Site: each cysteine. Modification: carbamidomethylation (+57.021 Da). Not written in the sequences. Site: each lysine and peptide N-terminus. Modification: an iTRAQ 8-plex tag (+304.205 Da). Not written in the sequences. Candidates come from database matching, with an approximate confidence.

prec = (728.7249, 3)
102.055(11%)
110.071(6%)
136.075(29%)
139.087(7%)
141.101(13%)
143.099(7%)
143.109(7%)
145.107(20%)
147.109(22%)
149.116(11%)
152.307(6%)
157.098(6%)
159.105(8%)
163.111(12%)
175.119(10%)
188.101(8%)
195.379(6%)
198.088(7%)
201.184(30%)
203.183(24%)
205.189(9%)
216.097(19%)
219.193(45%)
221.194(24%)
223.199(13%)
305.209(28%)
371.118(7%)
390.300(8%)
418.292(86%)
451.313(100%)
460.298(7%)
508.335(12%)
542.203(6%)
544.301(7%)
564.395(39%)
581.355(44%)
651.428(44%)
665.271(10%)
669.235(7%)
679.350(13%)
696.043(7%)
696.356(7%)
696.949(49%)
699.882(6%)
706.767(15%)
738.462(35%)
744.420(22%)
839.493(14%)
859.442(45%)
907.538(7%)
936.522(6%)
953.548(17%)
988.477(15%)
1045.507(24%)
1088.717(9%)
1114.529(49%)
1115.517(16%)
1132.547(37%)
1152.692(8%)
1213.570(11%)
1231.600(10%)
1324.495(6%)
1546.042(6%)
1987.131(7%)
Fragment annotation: 451.313 = y1 +K | 564.395 = y2 +L | 651.428 = y3 +S | 738.462 = y4 +S | 839.493 = y5 +T | 953.548 = y6 +N | 418.292 = b1 +I | 581.355 = b2 +Y | 744.420 = b3 +Y | 859.442 = b4 +D | 988.477 = b5 +E | 1045.507 = b6 +G | 1132.547 = b7 +S | 1231.600 = b8 +V | 936.522 = y6-NH3 | 1114.529 = b7-H2O | 390.300 = a1 | 188.101 = internal NT-CO | 216.097 = internal NT | 102.055 = immonium E | 136.075 = immonium Y | 305.209 = cleaved tag
First choice: IYYDEGSVNTSSLK - confident
Modifications: only the fixed ones
Elemental formula: C83[13C]14H154N22[15N]2O32
Calculated monoisotopic mass: 2183.1571 Da
Precursor mass error: -2.0 ppm
Intensity explained: 57%
Organism: Phaeodactylum tricornutum
Observed mass: 2183.153 Da

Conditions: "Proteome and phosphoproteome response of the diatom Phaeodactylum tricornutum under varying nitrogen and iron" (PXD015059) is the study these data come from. Source species: Phaeodactylum tricornutum. Proteolysis: trypsin. The peptides were measured on LTQ Orbitrap Velos.